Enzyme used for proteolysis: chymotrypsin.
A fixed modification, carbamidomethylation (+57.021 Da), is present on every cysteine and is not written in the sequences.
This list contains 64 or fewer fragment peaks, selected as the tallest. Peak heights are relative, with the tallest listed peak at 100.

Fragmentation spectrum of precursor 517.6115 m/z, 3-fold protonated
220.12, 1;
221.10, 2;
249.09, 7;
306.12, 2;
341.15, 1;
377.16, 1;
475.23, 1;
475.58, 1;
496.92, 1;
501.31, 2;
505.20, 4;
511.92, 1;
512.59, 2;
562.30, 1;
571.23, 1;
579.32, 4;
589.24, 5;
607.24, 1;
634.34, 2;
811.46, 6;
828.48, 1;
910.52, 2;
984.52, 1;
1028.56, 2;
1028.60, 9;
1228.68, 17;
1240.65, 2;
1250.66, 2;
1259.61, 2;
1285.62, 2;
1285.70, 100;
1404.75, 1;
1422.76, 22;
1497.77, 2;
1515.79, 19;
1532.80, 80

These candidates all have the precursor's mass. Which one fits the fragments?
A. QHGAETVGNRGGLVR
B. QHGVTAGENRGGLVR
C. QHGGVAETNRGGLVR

QHGAETVGNRGGLVR, option A.

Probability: 0.99
Explained peaks:
ion	m/z
b3-NH3	306.12
b4-NH3	377.16
y5	501.31
y11 2+	579.32
y8-NH3	811.46
y8	828.48
y9-NH3	910.52
y10	1028.60
y12	1228.68
y13	1285.70
y14-H2O	1404.75
y14	1422.76